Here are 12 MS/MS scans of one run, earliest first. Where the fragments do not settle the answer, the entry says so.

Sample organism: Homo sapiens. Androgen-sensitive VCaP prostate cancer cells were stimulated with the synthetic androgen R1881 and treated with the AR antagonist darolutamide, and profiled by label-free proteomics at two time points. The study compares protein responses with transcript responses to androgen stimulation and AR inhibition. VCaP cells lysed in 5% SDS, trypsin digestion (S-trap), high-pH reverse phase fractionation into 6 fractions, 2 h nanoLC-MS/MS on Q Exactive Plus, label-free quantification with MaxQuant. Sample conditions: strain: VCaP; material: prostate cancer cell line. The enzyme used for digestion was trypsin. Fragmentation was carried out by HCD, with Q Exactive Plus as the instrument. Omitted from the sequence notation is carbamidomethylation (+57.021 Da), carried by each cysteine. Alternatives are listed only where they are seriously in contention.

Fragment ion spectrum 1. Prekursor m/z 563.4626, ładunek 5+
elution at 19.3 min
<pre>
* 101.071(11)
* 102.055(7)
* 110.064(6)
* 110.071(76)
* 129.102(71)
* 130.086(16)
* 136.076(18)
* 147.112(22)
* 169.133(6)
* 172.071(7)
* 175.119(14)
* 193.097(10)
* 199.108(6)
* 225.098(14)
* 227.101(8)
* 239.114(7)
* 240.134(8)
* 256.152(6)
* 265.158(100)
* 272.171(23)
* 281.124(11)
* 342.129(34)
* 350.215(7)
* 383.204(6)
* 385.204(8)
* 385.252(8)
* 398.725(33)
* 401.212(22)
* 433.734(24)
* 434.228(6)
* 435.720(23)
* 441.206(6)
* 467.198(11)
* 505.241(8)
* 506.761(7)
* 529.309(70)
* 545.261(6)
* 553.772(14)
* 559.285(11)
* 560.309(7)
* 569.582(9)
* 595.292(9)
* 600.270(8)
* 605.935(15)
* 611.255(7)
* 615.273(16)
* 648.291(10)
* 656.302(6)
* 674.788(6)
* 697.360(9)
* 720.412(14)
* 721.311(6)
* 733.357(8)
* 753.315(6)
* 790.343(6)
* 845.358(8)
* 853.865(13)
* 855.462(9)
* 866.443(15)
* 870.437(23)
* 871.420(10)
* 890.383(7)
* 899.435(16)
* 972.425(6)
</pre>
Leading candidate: HSNQKPSETSTDEHQHVPEDPREK picked at isotope +1, medium; else HSNQKPSETSTDEHQ[Deamidated]HVPEDPREK, very low
The 1 Da shift has two readings: isotope or deamidation.
Organism: Homo sapiens | Measured neutral mass: 2812.277 Da (M+1 peak)
Peak annotations (best match):
ion	m/z
y1	147.112
y4	529.309
y4 2+	265.158
y7	870.437
y7 2+	435.720
b2	225.098
b4	467.198
b5	595.292
b9 2+	505.241
b13 2+	721.311
b15 2+	853.865
b15 3+	569.582
b16 3+	615.273
b17 3+	648.291
y1-H2O	129.102
y1-NH3	130.086
y4-H2O 2+	256.152
b15-NH3 2+	845.358
PE-CO internal	199.108
PE internal	227.101
PED internal	342.129
PRE internal	383.204
immonium Q	101.071
immonium E	102.055
immonium H	110.071

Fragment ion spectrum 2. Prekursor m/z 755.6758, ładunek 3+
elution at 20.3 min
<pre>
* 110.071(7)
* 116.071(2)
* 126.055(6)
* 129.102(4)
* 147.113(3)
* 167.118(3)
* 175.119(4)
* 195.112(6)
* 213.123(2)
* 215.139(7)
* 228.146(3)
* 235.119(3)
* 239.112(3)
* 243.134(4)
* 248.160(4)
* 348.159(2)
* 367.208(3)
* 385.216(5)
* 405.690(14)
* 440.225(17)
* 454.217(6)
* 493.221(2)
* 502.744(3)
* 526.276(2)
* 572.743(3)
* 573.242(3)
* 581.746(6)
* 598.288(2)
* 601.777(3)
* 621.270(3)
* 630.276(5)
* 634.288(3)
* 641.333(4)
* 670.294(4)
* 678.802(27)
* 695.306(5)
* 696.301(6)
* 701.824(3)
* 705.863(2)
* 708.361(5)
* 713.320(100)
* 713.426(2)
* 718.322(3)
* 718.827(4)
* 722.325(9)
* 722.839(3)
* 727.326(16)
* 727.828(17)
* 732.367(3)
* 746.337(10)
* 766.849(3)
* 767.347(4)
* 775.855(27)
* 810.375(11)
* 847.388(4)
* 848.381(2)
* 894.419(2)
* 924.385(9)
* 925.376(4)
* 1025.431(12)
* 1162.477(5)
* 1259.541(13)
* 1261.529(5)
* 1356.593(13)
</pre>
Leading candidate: RAPDGTDPPPPHTSDTQACSR picked at isotope +2, high
Mods: only the fixed ones | Molecular formula: C91H143N31O35S | Calculated mass: 2262.0084 Da | Matched intensity: 79% | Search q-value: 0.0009 | Organism: Homo sapiens | Measured neutral mass: 2264.006 Da (M+2 peak) | Order not fixed by the main ion series: R1-A2, P3-D4, G5-T6, S14-D15, T16-Q17, A18-S20
Peak annotations:
ion	m/z
y1	175.119
y4	493.221
y6	722.325
y8	924.385
y9	1025.431
y10 2+	581.746
y11	1259.541
y11 2+	630.276
y12	1356.593
y12 2+	678.802
y13 2+	727.326
y14 2+	775.855
b2	228.146
b4	440.225
b6	598.288
b7	713.320
b8	810.375
b8 2+	405.690
b9 2+	454.217
b10 2+	502.744
y10-H2O 2+	572.743
y12-NH3 2+	670.294
y13-H2O 2+	718.322
y14-H2O 2+	766.849
y14-NH3 2+	767.347
b7-H2O	695.306
b7-NH3	696.301
b7-H2O 2+	348.159
PP-CO internal	167.118
PP internal	195.112
PH internal	235.119
HT internal	239.112
PPPPH internal	526.276
immonium H	110.071
y10-H2O 2+ M+1	573.242
y13-H2O 2+ M+1	718.827
y13 2+ M+1	727.828

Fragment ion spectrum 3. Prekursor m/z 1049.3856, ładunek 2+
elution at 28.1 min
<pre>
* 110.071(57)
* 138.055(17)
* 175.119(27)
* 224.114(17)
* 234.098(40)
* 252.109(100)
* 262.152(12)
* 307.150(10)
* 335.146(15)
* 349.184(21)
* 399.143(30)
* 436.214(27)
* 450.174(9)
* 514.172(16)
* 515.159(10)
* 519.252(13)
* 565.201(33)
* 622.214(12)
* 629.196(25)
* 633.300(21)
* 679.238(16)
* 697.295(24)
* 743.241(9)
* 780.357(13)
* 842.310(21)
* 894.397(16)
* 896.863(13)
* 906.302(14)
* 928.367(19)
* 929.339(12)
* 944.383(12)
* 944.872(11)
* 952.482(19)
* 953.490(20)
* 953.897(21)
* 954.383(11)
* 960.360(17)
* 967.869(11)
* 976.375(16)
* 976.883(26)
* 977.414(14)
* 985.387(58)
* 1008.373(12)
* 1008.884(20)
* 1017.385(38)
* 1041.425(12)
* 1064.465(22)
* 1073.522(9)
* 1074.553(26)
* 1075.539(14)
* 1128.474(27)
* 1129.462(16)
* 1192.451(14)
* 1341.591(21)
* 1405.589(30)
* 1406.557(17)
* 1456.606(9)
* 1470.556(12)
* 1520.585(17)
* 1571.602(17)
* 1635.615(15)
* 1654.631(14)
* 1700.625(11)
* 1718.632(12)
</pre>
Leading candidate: GGHM[Oxidation]DDGGYSM[Dioxidation]NFNMSSSR, low; else GGHM[Oxidation]DDGGYSMNFNM[Dioxidation]SSSR, very low
Localization is not certain.
Measured neutral mass: 2096.757 Da
Peak annotations (best match):
ion	m/z
y1	175.119
y2	262.152
y3	349.184
y4	436.214
b3	252.109
b4	399.143
b5	514.172
b6	629.196
b8	743.241
b9	906.302
b3-H2O	234.098
b4-CH4SO	335.146
b5-CH4SO	450.174
b6-CH4SO	565.201
b8-CH4SO	679.238
b9-CH4SO	842.310
b10-CH4SO	929.339
a3	224.114
precursor-CH4SO 2+	1017.385
immonium H	110.071

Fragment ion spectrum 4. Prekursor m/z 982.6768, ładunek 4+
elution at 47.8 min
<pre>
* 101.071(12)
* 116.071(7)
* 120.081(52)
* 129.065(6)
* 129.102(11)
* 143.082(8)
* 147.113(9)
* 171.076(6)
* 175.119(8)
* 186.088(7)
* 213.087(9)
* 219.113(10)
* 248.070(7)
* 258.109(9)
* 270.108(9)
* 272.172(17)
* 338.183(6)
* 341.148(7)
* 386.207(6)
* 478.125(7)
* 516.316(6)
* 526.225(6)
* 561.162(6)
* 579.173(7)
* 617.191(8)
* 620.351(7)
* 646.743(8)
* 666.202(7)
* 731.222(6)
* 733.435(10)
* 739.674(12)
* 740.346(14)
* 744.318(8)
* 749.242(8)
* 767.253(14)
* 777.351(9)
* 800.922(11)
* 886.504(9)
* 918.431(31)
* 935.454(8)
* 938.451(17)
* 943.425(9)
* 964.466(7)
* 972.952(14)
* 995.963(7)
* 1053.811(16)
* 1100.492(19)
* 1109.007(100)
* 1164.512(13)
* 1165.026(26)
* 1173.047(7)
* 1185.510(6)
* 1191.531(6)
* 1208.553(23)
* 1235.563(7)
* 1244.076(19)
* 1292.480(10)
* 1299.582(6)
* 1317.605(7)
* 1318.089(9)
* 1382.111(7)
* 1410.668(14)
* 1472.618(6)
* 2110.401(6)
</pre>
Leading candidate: STSCDDTPDGAGGAFAAQPEDCDGEKREDLEQLQQK picked at isotope +2, fairly high
Mods: only the fixed ones | Molecular formula: C157H245N47O67S2 | Calculated mass: 3924.6650 Da | Matched intensity: 65% | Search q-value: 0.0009 | Organism: Homo sapiens | Measured neutral mass: 3926.678 Da (M+2 peak) | Order not fixed by the main ion series: S1-D6, P8-A14, P19-E20, C22-D23, G24-D29, L30-Q32, L33-Q35
Peak annotations:
ion	m/z
y1	147.113
y4	516.316
y7	886.504
y13 2+	800.922
y15 2+	938.451
y16 2+	995.963
y18 2+	1109.007
y18 3+	739.674
y19 2+	1173.047
y20 2+	1208.553
y21 2+	1244.076
y22 2+	1317.605
y29 3+	1053.811
b6	666.202
b7	767.253
b14	1292.480
y1-H2O	129.102
y3-NH3	386.207
y18-NH3 2+	1100.492
y19-NH3 2+	1164.512
y21-NH3 2+	1235.563
b2-H2O	171.076
b3-H2O	258.109
b7-H2O	749.242
GA internal	129.065
AA internal	143.082
GAG internal	186.088
PD internal	213.087
AF internal	219.113
SC internal	248.070
PDG internal	270.108
PDGA internal	341.148
SCDD internal	478.125
PEDCD internal	617.191
immonium Q	101.071
immonium F	120.081

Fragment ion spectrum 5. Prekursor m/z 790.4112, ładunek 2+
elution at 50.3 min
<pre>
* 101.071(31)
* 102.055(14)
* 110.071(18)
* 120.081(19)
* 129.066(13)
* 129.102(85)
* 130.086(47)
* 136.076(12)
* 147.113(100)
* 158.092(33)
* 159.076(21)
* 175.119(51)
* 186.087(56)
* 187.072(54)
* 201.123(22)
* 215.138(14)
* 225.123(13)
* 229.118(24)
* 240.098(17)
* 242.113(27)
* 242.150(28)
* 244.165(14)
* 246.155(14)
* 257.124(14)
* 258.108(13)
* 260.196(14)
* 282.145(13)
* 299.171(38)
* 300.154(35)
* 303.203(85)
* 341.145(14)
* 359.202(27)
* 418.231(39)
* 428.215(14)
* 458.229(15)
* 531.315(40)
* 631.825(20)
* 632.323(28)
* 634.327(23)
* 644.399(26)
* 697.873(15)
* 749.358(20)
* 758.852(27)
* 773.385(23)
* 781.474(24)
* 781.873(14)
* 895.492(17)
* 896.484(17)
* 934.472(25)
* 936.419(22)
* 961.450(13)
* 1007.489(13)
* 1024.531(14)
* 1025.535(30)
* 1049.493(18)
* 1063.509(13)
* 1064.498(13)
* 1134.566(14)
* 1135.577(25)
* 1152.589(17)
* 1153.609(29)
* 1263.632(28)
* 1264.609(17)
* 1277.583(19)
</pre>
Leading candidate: N[Deamidated]ALQQENHIIDGVK, low; else NALQ[Deamidated]QENHIIDGVK, low
Localization is not certain.
Organism: Homo sapiens | Measured neutral mass: 1578.808 Da
Peak annotations (best match):
ion	m/z
y1	147.113
y3	303.203
y4	418.231
y5	531.315
y6	644.399
y8	895.492
y9	1024.531
y10	1152.589
b2	187.072
b3	300.154
b4	428.215
b8	936.419
b9	1049.493
y1-H2O	129.102
y1-NH3	130.086
y10-NH3	1135.577
y11-NH3	1263.632
y11-H2O 2+	631.825
y11-NH3 2+	632.323
b3-H2O	282.145
a2	159.076
ID-CO internal	201.123
ID internal	229.118
QE-H2O internal	240.098
LQ internal	242.150
QQ internal	257.124
QE internal	258.108
immonium Q	101.071
immonium E	102.055
immonium H	110.071

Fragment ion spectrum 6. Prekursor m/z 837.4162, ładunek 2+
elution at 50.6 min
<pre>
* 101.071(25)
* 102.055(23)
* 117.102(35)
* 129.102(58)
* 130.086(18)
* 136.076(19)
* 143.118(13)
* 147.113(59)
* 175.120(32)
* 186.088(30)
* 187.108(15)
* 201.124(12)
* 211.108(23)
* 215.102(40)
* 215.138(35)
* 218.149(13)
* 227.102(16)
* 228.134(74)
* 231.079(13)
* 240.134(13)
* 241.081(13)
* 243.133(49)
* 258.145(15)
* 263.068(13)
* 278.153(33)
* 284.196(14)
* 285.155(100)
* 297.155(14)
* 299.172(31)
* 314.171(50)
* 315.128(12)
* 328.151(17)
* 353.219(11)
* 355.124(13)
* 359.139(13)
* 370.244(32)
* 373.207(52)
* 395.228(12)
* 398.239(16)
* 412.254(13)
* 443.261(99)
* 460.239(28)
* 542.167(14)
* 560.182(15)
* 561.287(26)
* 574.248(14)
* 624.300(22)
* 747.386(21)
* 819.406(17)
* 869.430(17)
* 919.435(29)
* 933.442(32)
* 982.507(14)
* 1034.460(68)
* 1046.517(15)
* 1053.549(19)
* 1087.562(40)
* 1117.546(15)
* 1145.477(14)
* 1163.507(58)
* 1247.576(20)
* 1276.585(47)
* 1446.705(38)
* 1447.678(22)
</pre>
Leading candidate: VQGLLEN[Deamidated]GDSVTSPEK, high
Mods: deamidation on N7 | Molecular formula: C70H116N18O29 | Calculated mass: 1672.8156 Da | Matched intensity: 48% | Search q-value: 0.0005 | Organism: Homo sapiens | Measured neutral mass: 1672.818 Da | Order not fixed by the main ion series: V1-Q2, G8-D9, S10-V11, P14-E15
Peak annotations:
ion	m/z
y1	147.113
y3	373.207
y4	460.239
y5	561.287
y7	747.386
y9	919.435
y10	1034.460
y11	1163.507
y12	1276.585
y14	1446.705
b2	228.134
b3	285.155
b4	398.239
y1-H2O	129.102
y1-NH3	130.086
y2-H2O	258.145
b2-NH3	211.108
a4	370.244
GLL internal	284.196
QGL internal	299.172
QGLL internal	412.254
immonium Q	101.071
immonium E	102.055

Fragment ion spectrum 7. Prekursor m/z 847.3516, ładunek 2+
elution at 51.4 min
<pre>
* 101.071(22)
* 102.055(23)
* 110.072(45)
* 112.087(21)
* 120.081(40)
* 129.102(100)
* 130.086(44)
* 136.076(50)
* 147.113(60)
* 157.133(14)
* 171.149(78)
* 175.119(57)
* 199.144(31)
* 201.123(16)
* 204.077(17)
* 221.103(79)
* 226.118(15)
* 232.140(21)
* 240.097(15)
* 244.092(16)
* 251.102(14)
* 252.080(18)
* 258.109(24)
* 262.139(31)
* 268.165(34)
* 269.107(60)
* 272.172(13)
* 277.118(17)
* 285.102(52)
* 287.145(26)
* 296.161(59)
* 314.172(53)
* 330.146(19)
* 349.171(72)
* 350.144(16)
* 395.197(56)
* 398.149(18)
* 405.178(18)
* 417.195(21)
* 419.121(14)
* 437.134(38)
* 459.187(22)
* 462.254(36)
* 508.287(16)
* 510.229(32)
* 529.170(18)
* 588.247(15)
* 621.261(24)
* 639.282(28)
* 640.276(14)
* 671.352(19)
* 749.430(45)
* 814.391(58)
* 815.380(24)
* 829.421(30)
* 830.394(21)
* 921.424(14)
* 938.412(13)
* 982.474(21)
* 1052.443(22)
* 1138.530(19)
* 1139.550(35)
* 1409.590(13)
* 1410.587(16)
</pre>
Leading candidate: M[Oxidation]HEDINEEW[Dioxidation]ISDK, fairly high
Mods: oxidation on M1 and dioxidation on W9 | Molecular formula: C70H104N18O29S | Calculated mass: 1692.6937 Da | Matched intensity: 32% | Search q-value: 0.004 | Organism: Homo sapiens | Measured neutral mass: 1692.689 Da | Order not fixed by the main ion series: M1-H2, E3-D4, E7-W9
Peak annotations:
ion	m/z
y1	147.113
y2	262.139
y3	349.171
y4	462.254
y7	938.412
y8	1052.443
y11	1409.590
b2	285.102
b4	529.170
y1-H2O	129.102
y1-NH3	130.086
b2-CH4SO	221.103
b3-CH4SO	350.144
immonium E	102.055
immonium H	110.072
y11 M+1	1410.587

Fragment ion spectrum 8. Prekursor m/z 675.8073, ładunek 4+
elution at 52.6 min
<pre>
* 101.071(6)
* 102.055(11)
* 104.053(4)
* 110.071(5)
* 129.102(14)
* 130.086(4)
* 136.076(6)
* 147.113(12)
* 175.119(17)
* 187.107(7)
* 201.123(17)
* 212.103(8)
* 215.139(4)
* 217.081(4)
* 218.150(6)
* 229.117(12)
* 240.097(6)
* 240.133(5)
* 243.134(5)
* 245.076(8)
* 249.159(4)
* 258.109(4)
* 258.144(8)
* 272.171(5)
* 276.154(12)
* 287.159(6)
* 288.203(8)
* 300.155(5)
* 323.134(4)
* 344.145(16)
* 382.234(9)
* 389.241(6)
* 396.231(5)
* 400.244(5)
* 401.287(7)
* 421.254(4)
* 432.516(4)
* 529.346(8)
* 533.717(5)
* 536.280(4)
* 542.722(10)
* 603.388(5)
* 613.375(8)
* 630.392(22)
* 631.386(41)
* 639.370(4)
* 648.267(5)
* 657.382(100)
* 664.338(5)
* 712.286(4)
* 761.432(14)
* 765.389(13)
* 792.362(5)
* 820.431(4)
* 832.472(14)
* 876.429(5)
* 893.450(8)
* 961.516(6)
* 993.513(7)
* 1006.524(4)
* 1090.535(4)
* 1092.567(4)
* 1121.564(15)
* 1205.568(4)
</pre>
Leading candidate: EKDSPHM[Oxidation]QDPNQADEEAMTQIIR picked at isotope +1, high
Mods: oxidation on M7 | Molecular formula: C109H175N33O43S2 | Calculated mass: 2698.1963 Da | Matched intensity: 27% | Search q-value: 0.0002 | Organism: Homo sapiens | Measured neutral mass: 2699.200 Da (M+1 peak) | Order not fixed by the main ion series: E1-K2, D3-D9, P10-N11, Q12-A13, D14-E15
Peak annotations:
ion	m/z
y1	175.119
y2	288.203
y3	401.287
y4	529.346
y5	630.392
y6	761.432
y7	832.472
y8	961.516
y10	1205.568
b2	258.144
b9 2+	542.722
b11 2+	648.267
b11 3+	432.516
b2-H2O	240.133
b9-H2O 2+	533.717
a1	102.055
immonium Q	101.071
immonium M	104.053
immonium H	110.071

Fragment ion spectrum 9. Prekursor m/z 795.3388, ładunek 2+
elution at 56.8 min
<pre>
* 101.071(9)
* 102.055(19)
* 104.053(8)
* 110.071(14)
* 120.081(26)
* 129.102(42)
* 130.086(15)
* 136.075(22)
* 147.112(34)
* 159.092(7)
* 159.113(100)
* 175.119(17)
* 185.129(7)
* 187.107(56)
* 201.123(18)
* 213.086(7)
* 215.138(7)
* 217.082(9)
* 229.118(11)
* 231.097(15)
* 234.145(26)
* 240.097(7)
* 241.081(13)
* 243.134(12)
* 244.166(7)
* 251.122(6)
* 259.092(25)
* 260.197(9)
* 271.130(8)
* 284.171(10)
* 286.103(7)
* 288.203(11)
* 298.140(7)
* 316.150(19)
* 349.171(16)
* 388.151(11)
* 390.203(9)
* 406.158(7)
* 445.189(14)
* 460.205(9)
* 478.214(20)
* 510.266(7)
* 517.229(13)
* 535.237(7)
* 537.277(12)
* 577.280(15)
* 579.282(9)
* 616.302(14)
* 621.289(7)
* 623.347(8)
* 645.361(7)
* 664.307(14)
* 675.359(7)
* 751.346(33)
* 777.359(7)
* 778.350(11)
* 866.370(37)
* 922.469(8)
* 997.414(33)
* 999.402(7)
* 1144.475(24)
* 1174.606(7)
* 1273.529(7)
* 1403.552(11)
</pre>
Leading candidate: SVEEFMDSSVEDSK picked at isotope +1, high
Mods: none | Molecular formula: C65H101N15O29S | Calculated mass: 1587.6610 Da | Matched intensity: 67% | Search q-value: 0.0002 | Organism: Homo sapiens | Measured neutral mass: 1588.663 Da (M+1 peak) | Order not fixed by the main ion series: S1-V2
Peak annotations:
ion	m/z
y1	147.112
y2	234.145
y3	349.171
y4	478.214
y5	577.280
y6	664.307
y7	751.346
y8	866.370
y9	997.414
y10	1144.475
y11	1273.529
b2	187.107
b3	316.150
b4	445.189
y1-H2O	129.102
y1-NH3	130.086
y4-H2O	460.205
b3-H2O	298.140
a2	159.113
VE-CO internal	201.123
VE internal	229.118
EE-CO internal	231.097
EE-H2O internal	241.081
EE internal	259.092
EEF-H2O internal	388.151
EEF internal	406.158
immonium E	102.055
immonium M	104.053
immonium F	120.081

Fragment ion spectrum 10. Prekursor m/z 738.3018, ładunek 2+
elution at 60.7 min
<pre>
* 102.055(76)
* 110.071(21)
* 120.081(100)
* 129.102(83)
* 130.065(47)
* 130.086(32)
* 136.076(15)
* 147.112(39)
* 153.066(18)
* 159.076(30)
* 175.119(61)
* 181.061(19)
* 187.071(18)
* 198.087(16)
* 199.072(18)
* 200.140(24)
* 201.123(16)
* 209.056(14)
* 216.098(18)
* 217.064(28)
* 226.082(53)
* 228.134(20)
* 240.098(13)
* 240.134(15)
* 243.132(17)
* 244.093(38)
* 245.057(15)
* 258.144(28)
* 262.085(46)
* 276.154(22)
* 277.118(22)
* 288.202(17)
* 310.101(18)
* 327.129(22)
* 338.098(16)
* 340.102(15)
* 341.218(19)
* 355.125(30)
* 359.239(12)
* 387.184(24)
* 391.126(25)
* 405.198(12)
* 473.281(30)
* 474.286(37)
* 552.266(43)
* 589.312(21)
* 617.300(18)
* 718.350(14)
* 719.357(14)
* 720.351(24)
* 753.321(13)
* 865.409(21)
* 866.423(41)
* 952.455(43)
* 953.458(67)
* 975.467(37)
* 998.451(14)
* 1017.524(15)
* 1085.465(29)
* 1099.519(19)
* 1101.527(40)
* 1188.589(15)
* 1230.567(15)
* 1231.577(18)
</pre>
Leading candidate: M[Oxidation]NESDIW[Dioxidation]FEEK, fairly high
Mods: oxidation on M1 and dioxidation on W7 | Molecular formula: C63H90N14O25S | Calculated mass: 1474.5922 Da | Matched intensity: 36% | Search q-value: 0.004 | Organism: Homo sapiens | Measured neutral mass: 1474.589 Da | Order not fixed by the main ion series: M1-N2, D5-W7
Peak annotations:
ion	m/z
y1	147.112
y2	276.154
y3	405.198
y4	552.266
y7	998.451
y8	1085.465
b2	262.085
b3	391.126
y1-H2O	129.102
y1-NH3	130.086
y2-H2O	258.144
y3-H2O	387.184
y6-H2O	865.409
b2-CH4SO	198.087
b2-NH3	245.057
b3-CH4SO	327.129
immonium E	102.055
immonium F	120.081

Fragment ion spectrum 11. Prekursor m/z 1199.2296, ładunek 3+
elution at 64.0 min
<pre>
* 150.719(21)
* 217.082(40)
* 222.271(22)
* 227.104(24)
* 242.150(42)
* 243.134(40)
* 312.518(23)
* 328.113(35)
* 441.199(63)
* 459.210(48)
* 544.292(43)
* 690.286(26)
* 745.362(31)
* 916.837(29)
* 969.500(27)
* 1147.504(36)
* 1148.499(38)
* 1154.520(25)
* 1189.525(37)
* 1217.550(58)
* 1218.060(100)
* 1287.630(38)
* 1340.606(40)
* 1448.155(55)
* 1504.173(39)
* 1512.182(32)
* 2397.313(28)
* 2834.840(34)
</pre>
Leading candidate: IEDTIQSEMLGTQ[Deamidated]ETEVEASRVPESEAEGTEAK picked at isotope +1, fairly high; else IEDTIQSEMLGTQETEVEASRVPESEAEGTEAK picked at isotope +2, very low
The 1 Da shift has two readings: isotope or deamidation.
Mods: deamidation on Q13 | Molecular formula: C147H240N38O64S | Calculated mass: 3593.6414 Da | Matched intensity: 60% | Organism: Homo sapiens | Measured neutral mass: 3594.667 Da (M+1 peak) | Order not fixed by the main ion series: I1-E2, D3-T4, S7-L10, T12-A19, S20-V22, P23-K33
Peak annotations (best match):
ion	m/z
y11	1147.504
y14 2+	745.362
y22 2+	1189.525
y23 2+	1218.060
y27 2+	1448.155
y28 2+	1512.182
b2	243.134
b4	459.210
b11	1217.550
b4-H2O	441.199
DT internal	217.082
PE internal	227.104
IQ internal	242.150
y11 M+1	1148.499

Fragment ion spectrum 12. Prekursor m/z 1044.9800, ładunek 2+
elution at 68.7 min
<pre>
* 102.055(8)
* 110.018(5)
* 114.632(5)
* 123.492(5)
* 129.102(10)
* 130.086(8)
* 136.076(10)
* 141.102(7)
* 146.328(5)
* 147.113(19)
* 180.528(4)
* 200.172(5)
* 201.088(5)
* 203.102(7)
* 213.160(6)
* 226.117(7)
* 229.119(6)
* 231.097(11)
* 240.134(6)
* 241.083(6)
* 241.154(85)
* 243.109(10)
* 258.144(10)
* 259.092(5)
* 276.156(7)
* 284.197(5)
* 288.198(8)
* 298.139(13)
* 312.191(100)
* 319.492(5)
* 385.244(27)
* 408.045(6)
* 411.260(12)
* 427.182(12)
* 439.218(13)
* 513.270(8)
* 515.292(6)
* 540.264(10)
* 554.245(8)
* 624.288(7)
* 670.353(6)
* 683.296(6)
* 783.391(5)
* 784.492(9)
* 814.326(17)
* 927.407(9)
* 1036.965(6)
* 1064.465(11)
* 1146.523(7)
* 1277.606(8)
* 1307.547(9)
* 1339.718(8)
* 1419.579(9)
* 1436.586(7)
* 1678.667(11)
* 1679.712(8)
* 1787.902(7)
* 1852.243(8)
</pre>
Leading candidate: [Formyl]-VLAVNQENEHLMEDYEK, fairly high
Mods: formylation on the N-terminus | Molecular formula: C89H137N23O33S | Calculated mass: 2087.9470 Da | Matched intensity: 58% | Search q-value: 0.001 | Organism: Homo sapiens | Measured neutral mass: 2087.945 Da | Order not fixed by the main ion series: V1-L2, N5-Q6, N8-E9
Peak annotations:
ion	m/z
y1	147.113
y2	276.156
y3	439.218
y4	554.245
y5	683.296
y6	814.326
y7	927.407
y8	1064.465
y10	1307.547
y11	1436.586
b2	241.154
b3	312.191
b4	411.260
y1-H2O	129.102
y1-NH3	130.086
y2-H2O	258.144
y11-NH3	1419.579
a2	213.160
a3	284.197
NQ internal	243.109
immonium E	102.055
immonium Y	136.076